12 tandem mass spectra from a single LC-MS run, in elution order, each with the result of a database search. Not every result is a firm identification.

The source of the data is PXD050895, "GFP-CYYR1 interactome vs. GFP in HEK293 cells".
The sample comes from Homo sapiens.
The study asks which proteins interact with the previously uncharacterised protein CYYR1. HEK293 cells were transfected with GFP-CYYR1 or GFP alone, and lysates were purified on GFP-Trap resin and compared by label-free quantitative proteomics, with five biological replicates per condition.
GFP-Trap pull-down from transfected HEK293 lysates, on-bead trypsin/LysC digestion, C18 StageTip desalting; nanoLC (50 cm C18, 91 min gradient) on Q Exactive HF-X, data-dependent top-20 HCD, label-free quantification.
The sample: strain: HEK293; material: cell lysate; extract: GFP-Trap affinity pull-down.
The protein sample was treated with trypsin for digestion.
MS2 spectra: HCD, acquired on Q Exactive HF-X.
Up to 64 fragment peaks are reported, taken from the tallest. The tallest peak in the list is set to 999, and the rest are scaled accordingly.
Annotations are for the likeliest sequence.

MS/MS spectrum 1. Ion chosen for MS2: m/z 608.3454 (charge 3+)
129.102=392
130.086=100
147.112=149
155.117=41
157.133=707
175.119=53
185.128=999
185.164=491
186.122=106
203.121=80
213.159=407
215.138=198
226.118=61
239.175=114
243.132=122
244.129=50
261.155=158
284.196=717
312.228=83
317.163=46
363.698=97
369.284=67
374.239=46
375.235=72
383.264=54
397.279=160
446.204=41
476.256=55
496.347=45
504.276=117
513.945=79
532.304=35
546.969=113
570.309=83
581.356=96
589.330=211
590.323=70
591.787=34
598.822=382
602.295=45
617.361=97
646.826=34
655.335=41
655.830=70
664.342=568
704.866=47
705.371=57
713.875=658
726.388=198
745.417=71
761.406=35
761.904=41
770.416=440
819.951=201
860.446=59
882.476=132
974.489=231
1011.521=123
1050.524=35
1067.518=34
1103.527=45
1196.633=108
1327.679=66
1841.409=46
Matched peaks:
m/z 129.102: y1-H2O
m/z 130.086: y1-NH3
m/z 147.112: y1
m/z 157.133: a2
m/z 185.128: b2
m/z 185.164: LV-CO internal
m/z 186.122: GK internal
m/z 213.159: LV internal
m/z 215.138: TL internal
m/z 244.129: y2-NH3
m/z 261.155: y2
m/z 284.196: b3
m/z 312.228: VIV internal
m/z 317.163: MGK internal
m/z 363.698: y7++
m/z 369.284: a4
m/z 374.239: y3
m/z 397.279: b4
m/z 446.204: MGKE internal
m/z 496.347: b5
m/z 513.945: y15+++
m/z 532.304: y5
m/z 546.969: y16+++
m/z 570.309: y11++
m/z 589.330: y6
m/z 598.822: y12++
m/z 655.335: y13-H2O++
m/z 655.830: y13-NH3++
m/z 664.342: y13++
m/z 704.866: y14-H2O++
m/z 705.371: y14-H2O++ M+1
m/z 713.875: y14++
m/z 726.388: y7
m/z 761.406: y15-H2O++
m/z 761.904: y15-NH3++
m/z 770.416: y15++
m/z 819.951: y16++
m/z 882.476: y9
m/z 1011.521: y10
m/z 1196.633: y12
m/z 1327.679: y13
What it could be: {"ALVIVMGKEGVHGGTLNK": 0.99}
Modifications: none
Apparently also in the isolation window: LENDQIESLR/2 at m/z 608.81, with y1 175.119, b2 243.132, y3 375.235, y4 504.276, y5 617.361, y6 745.417, y7 860.446, y8 974.489, y9 1103.527

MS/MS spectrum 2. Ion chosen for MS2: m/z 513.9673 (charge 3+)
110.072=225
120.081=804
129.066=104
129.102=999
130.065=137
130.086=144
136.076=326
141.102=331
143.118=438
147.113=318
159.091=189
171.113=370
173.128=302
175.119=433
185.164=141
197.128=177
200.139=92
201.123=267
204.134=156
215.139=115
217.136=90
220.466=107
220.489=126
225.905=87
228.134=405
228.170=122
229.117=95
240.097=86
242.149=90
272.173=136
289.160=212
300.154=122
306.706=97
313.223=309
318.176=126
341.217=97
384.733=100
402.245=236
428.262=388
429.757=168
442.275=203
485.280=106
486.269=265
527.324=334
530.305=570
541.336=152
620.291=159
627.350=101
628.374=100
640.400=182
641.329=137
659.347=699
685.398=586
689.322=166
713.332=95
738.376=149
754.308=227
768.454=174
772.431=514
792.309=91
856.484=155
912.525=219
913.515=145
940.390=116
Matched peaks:
m/z 175.119: y1
m/z 228.170: b2
m/z 289.160: y2
m/z 300.154: LAD internal
m/z 313.223: KLA internal
m/z 384.733: b7++
m/z 402.245: y3
m/z 527.324: b5
m/z 530.305: y4
m/z 640.400: b6
m/z 641.329: y5-H2O
m/z 659.347: y5
m/z 768.454: b7
m/z 772.431: y6
What it could be: {"VKLADIQIEQLNR": 0.99}
Modifications: none

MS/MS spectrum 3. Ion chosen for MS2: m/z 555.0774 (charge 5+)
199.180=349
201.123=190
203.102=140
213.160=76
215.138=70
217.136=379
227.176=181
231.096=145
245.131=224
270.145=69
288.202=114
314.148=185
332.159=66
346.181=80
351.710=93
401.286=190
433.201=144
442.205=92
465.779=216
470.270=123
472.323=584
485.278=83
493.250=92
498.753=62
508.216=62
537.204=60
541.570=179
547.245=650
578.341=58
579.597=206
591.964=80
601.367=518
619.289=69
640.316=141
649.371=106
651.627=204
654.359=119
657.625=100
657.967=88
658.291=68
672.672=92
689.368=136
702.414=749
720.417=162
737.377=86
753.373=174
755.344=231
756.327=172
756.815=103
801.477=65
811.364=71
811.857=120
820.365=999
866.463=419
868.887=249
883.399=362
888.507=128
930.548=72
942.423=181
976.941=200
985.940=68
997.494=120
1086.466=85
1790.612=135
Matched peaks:
m/z 201.123: VT internal
m/z 203.102: TE-CO internal
m/z 231.096: TE internal
m/z 288.202: y2
m/z 332.159: b3-NH3
m/z 351.710: y6++
m/z 401.286: y3
m/z 472.323: y4
m/z 547.245: b14+++
m/z 579.597: b15+++
m/z 601.367: y5
m/z 657.625: b17+++
m/z 702.414: y6
m/z 801.477: y7
m/z 811.364: b14-H2O++
m/z 811.857: b14-NH3++
m/z 820.365: b14++
m/z 868.887: b15++
m/z 888.507: y8
m/z 942.423: b16++
m/z 976.941: b17-H2O++
m/z 985.940: b17++
What it could be: {"KGYFEDRRPSANCDPFSVTEALIR": 0.90}
Modifications: none
Apparently also in the isolation window: LLQDFFNGR/2 at m/z 555.29, with b2 227.176, y3 346.181, y4 493.250, y5 640.316, y6 755.344, y7 883.399

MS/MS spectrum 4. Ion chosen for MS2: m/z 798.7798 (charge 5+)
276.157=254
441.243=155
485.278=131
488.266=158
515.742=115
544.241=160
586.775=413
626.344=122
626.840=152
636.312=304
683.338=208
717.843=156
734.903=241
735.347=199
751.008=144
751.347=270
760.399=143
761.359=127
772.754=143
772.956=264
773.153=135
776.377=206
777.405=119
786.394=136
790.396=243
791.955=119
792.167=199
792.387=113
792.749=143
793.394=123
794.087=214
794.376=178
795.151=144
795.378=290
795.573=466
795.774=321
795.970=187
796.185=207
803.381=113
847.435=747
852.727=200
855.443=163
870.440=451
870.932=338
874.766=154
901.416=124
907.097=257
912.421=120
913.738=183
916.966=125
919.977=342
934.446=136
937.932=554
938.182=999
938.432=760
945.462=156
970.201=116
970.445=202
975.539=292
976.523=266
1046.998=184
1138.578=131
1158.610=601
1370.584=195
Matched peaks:
m/z 276.157: y2
m/z 488.266: y8++
m/z 586.775: b10++
m/z 626.344: y10++
m/z 626.840: y10++ M+1
m/z 636.312: b11++
m/z 717.843: b12++
m/z 751.008: b19+++
m/z 751.347: b19+++ M+1
m/z 760.399: y6
m/z 761.359: b13++
m/z 795.378: precursor-NH3^5
m/z 795.573: precursor-NH3^5 M+1
m/z 795.774: precursor-NH3^5 M+2
m/z 795.970: precursor-NH3^5 M+3
m/z 803.381: b14-NH3++
m/z 847.435: y7
m/z 852.727: y21+++
m/z 870.440: y14++
m/z 907.097: y22+++
m/z 913.738: b23+++
m/z 975.539: y8
m/z 1046.998: y17++
What it could be: {"IQSHSRGEYNVYSTFQSHEPEFDYLKSLEIEEK": 0.90}
Modifications: none

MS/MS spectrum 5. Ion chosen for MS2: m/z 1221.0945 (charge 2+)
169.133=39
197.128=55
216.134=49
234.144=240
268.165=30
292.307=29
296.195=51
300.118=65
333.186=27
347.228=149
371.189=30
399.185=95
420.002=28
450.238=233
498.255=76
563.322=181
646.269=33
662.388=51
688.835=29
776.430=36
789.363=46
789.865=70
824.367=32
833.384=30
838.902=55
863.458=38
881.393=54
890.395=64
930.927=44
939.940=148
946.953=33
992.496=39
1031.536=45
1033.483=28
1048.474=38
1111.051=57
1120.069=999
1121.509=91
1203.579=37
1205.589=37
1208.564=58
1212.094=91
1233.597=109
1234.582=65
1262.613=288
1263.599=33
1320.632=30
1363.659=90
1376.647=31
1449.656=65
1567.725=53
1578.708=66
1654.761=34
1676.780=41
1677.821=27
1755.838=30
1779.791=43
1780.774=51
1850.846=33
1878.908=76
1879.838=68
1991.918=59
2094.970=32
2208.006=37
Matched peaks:
m/z 169.133: PV-CO internal
m/z 197.128: PV internal
m/z 216.134: y2-H2O
m/z 234.144: y2
m/z 296.195: PVV internal
m/z 300.118: b3
m/z 347.228: y3
m/z 371.189: a4
m/z 399.185: b4
m/z 450.238: y4
m/z 498.255: b5
m/z 563.322: y5
m/z 662.388: y6
m/z 776.430: y7
m/z 789.865: b14++
m/z 824.367: b15-H2O++
m/z 833.384: b15++
m/z 838.902: y15-NH3++
m/z 863.458: y8
m/z 881.393: b16-H2O++
m/z 890.395: b16++
m/z 930.927: b17-H2O++
m/z 939.940: b17++
m/z 992.496: y9
m/z 1033.483: b9
m/z 1111.051: y20-H2O++
m/z 1120.069: y20++
m/z 1208.564: y11
m/z 1212.094: precursor-H2O++
m/z 1233.597: b11
m/z 1320.632: b12
m/z 1578.708: b14
m/z 1779.791: b16
m/z 1878.908: b17
m/z 1991.918: b18
m/z 2094.970: b19
m/z 2208.006: b20
What it could be: {"SDPVVSYRETVSEESNVLCLSK": 0.99}
Modifications: none

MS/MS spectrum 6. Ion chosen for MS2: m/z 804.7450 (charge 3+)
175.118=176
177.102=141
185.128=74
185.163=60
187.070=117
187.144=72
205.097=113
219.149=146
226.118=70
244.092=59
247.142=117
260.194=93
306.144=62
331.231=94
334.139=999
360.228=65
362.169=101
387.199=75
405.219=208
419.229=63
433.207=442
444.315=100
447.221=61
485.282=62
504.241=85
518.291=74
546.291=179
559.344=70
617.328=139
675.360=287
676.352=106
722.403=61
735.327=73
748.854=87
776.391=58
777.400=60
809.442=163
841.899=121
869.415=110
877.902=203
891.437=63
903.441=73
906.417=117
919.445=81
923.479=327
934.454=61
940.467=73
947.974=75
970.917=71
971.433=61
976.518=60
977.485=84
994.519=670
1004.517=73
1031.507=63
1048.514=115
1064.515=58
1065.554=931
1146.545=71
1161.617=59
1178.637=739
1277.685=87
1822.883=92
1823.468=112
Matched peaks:
m/z 175.118: y1
m/z 177.102: a2
m/z 205.097: b2
m/z 306.144: a3
m/z 334.139: b3
m/z 675.360: y5
m/z 891.437: y14++
m/z 940.467: y8
m/z 947.974: y15++
m/z 1004.517: y16++
What it could be: {"GFEALIEREWLQAGHPFQQR": 0.90}
Modifications: none

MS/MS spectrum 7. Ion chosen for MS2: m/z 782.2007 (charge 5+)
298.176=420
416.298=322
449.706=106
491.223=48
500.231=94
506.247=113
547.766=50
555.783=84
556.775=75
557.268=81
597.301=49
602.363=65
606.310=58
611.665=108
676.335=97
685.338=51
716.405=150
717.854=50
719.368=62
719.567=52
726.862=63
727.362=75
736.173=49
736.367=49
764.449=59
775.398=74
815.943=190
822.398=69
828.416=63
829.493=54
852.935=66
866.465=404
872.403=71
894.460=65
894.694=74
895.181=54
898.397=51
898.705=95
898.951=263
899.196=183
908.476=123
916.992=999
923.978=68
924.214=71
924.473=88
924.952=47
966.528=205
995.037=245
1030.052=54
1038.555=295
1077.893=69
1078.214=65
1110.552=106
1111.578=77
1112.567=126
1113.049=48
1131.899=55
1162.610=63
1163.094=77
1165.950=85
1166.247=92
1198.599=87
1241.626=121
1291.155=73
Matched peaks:
m/z 298.176: b3-H2O
m/z 416.298: y3
m/z 602.363: y5
m/z 611.665: y16+++
m/z 716.405: y6
m/z 764.449: y13++
m/z 775.398: y21+++
m/z 815.943: y14++
m/z 829.493: y7
m/z 866.465: y15++
m/z 908.476: y16-NH3++
m/z 916.992: y16++
m/z 966.528: y17++
m/z 995.037: y18++
m/z 1030.052: y19-NH3++
m/z 1038.555: y19++
m/z 1131.899: y31+++
m/z 1162.610: y21++
m/z 1241.626: y23++
m/z 1291.155: y24++
What it could be: {"LTTPTYGDLNHLVSATM[Oxidation]SGVTTCLRFPGQLNADLRK": 0.90}
Modifications: oxidation on M17

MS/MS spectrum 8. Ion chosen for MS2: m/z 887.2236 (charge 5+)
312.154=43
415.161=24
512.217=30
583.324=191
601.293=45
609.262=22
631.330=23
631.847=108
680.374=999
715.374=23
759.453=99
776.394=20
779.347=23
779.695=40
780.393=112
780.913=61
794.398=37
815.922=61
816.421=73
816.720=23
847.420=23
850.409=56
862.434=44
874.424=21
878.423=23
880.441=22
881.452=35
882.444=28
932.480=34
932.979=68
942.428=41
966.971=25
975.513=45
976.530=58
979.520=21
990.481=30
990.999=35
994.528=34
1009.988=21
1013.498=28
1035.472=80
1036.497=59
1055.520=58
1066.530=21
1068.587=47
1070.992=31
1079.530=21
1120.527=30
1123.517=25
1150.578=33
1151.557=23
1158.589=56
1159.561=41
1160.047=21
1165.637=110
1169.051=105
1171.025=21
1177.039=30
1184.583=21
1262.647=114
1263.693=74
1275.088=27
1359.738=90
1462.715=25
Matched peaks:
m/z 609.262: y5
m/z 942.428: y8
m/z 1035.472: y18++
m/z 1055.520: y9
m/z 1070.992: y19++
m/z 1120.527: y20++
m/z 1160.047: y21-H2O++
m/z 1169.051: y21++
What it could be: {"FTQQDIDEAKLSVFSTVDAPVAPSDKGMDHFLYGLSDEMK": 0.60}

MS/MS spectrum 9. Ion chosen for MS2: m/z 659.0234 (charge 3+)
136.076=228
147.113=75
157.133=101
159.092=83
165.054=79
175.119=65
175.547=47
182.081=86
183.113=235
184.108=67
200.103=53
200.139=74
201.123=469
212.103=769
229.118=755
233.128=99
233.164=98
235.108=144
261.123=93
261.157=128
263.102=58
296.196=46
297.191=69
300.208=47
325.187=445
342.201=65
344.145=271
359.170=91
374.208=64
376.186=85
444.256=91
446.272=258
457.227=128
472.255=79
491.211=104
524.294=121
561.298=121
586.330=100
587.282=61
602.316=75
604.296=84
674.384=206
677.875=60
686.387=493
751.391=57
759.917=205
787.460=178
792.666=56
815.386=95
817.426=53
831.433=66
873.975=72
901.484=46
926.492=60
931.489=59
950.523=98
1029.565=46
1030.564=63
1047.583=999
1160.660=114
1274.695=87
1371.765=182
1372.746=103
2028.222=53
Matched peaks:
m/z 136.076: immonium Y
m/z 147.113: y1
m/z 184.108: PN-CO internal
m/z 201.123: a2
m/z 212.103: PN internal
m/z 229.118: b2
m/z 233.128: PY-CO internal
m/z 235.108: DF-CO internal
m/z 261.123: PY internal
m/z 261.157: y2
m/z 263.102: DF internal
m/z 325.187: PNL internal
m/z 342.201: b3
m/z 344.145: DLD internal
m/z 359.170: FPN internal
m/z 374.208: LPY internal
m/z 376.186: LDF internal
m/z 446.272: y4
m/z 457.227: b4
m/z 472.255: FPNL internal
m/z 491.211: DLDF internal
m/z 524.294: y9++
m/z 561.298: y5
m/z 602.316: PYLLD internal
m/z 604.296: b5
m/z 674.384: y6
m/z 677.875: y12-NH3++
m/z 686.387: y12++
m/z 751.391: y13-NH3++
m/z 759.917: y13++
m/z 787.460: y7
m/z 815.386: b7
m/z 817.426: y14++
m/z 873.975: y15++
m/z 931.489: y16++
m/z 950.523: y8
m/z 1029.565: y9-H2O
m/z 1030.564: y9-NH3
m/z 1047.583: y9
m/z 1160.660: y10
m/z 1274.695: y11
m/z 1371.765: y12
What it could be: {"LDLDFPNLPYLLDGKNK": 0.99}
Modifications: none

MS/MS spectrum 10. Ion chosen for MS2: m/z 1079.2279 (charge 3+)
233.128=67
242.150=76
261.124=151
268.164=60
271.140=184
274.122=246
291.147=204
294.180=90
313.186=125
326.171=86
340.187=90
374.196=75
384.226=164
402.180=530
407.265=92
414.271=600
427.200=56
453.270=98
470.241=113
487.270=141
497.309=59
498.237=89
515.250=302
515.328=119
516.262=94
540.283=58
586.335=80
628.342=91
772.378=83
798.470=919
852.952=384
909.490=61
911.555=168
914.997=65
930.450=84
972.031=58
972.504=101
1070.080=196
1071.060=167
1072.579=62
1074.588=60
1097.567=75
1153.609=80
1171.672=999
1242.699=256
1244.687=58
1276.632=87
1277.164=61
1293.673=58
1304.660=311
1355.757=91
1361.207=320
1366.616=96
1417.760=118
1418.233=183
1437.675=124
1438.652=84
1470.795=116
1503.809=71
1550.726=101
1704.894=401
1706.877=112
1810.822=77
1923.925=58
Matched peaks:
m/z 233.128: PY-CO internal
m/z 242.150: QI internal
m/z 261.124: PY internal
m/z 268.164: PGL internal
m/z 271.140: AAQ internal
m/z 274.122: b3
m/z 313.186: AQI internal
m/z 384.226: AAQI internal
m/z 402.180: b4
m/z 414.271: y4
m/z 497.309: y5-H2O
m/z 498.237: b5-NH3
m/z 515.328: y5
m/z 586.335: y11++
m/z 628.342: b6
m/z 798.470: y8
m/z 911.555: y9
m/z 930.450: b9
m/z 972.031: y18++
m/z 1153.609: y21++
m/z 1171.672: y11
m/z 1242.699: y12
m/z 1276.632: b12-NH3
m/z 1304.660: y24++
m/z 1361.207: b25++
m/z 1417.760: y26++
m/z 1470.795: y14
What it could be: {"MAAQIIGNMYSLTDQKDLAPYLPSVTPGLK": 0.90}
Modifications: none

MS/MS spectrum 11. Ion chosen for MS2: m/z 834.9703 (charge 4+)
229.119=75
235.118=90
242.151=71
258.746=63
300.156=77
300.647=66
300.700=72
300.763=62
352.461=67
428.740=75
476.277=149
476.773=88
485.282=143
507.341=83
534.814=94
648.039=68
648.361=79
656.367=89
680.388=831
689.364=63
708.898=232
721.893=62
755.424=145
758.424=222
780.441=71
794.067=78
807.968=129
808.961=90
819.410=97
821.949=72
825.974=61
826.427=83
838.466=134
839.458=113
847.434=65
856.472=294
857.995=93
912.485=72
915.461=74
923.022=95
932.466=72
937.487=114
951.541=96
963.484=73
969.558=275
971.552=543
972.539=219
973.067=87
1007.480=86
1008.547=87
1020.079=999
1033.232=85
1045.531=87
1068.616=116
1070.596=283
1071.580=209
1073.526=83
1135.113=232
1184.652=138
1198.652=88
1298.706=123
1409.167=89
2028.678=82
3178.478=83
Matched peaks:
m/z 229.119: EV internal
m/z 300.156: VEA internal
m/z 428.740: b8++
m/z 476.277: b9-H2O++
m/z 476.773: b9-NH3++
m/z 485.282: b9++
m/z 534.814: b10++
m/z 648.039: y18+++
m/z 656.367: b6
m/z 680.388: y12++
m/z 708.898: y13++
m/z 755.424: b7
m/z 758.424: y14++
m/z 807.968: y15++
m/z 838.466: b8-H2O
m/z 839.458: b8-NH3
m/z 856.472: b8
m/z 923.022: y17++
m/z 951.541: b9-H2O
m/z 969.558: b9
m/z 971.552: y18++
m/z 1020.079: y19++
m/z 1068.616: b10
m/z 1070.596: y20++
m/z 1135.113: y21++
m/z 1184.652: y22++
m/z 1298.706: b12
What it could be: {"KEVVEAVTIVETPPMVVVGIVGYVETPRGLR": 0.90}
Modifications: none

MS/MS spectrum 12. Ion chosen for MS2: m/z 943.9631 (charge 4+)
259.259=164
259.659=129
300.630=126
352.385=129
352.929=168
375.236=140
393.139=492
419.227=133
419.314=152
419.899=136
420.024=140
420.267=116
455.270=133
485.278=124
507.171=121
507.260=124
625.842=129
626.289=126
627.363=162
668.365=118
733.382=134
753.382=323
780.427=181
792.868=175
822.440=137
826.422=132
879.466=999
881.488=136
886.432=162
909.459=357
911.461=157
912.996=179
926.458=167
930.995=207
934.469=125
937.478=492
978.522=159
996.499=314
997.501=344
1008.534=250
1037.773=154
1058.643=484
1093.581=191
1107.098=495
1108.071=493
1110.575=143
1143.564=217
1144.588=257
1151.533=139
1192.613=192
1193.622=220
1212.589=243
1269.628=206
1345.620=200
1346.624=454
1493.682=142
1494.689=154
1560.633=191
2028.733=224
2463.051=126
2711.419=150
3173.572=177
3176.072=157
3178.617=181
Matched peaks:
m/z 375.236: y3
m/z 822.440: y7
m/z 879.466: y8
m/z 978.522: y9
m/z 1107.098: y20++
m/z 1560.633: b20
What it could be: {"GLPNGGGGGGGSGSSSSSAEPPLFPDIVELNVGGQVYVTR": 0.60}